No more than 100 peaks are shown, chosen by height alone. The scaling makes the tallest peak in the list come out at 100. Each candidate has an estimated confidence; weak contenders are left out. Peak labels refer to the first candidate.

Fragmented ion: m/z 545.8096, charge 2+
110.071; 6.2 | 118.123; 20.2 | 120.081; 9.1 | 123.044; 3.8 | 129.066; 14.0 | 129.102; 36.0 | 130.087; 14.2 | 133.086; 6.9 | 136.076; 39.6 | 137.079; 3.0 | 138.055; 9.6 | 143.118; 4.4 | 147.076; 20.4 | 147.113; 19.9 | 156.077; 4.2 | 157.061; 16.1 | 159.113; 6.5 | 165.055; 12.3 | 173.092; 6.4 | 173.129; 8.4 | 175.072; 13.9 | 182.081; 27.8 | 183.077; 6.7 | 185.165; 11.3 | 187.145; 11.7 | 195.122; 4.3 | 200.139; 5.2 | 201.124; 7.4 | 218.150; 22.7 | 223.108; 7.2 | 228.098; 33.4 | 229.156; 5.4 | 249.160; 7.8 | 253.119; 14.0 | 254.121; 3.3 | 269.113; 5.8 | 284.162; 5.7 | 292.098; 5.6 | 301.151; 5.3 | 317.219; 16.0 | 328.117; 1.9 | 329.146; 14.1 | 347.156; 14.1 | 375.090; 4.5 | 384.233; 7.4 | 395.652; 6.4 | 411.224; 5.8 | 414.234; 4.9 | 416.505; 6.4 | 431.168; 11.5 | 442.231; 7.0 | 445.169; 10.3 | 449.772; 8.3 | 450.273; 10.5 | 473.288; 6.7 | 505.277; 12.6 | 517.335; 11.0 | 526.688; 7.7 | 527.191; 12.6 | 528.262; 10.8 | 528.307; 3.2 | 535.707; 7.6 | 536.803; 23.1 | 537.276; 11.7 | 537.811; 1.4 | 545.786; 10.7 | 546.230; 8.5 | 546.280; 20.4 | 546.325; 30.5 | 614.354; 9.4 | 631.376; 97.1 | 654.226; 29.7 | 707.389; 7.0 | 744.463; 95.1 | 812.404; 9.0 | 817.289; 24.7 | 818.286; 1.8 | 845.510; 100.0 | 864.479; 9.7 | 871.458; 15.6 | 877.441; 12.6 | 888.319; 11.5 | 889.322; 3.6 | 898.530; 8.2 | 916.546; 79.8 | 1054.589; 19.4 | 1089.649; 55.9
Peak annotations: 845.510 = y_8 | 631.376 = y_6 | 744.463 = y_7 | 916.546 = y_9 | 129.102 = y_1-H2O | 228.098 = b_3-H2O | 536.803 = precursor-H2O 2+ | 218.150 = y_2 | 147.076 = a_2 | 147.113 = y_1 | 157.061 = b_2-H2O | 317.219 = y_3 | 130.087 = y_1-NH3 | 347.156 = b_4 | 329.146 = b_4-H2O | 175.072 = b_2 | 517.335 = y_5 | 614.354 = y_6-NH3 | 449.772 = y_9-H2O 2+ | 898.530 = y_9-H2O | 201.124 = y_2-NH3 | 442.231 = b_5-H2O | 173.092 = int AT | 200.139 = y_2-H2O | 414.234 = int NSIV
Sequences that fit: {"SSATLNSIVAK": "99%"}
Formula: C46H83N13O17; Error: +1.5 ppm; Cleavages seen: 8 of 10; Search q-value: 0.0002; Protein's organism: Homo sapiens; Measured neutral mass: 1089.605 Da; Residues whose order the peaks leave open: S7-I8

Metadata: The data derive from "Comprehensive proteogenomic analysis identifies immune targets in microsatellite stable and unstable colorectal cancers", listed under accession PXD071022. The sample was taken from Homo sapiens. Recorded for this sample: material: primary tumor tissue (colon); clinical group: colorectal adenocarcinoma; extract: HLA class I peptides (W6/32 immunoprecipitation). Undigested sample; no protease applied. For these measurements the instrument was Orbitrap Ascend.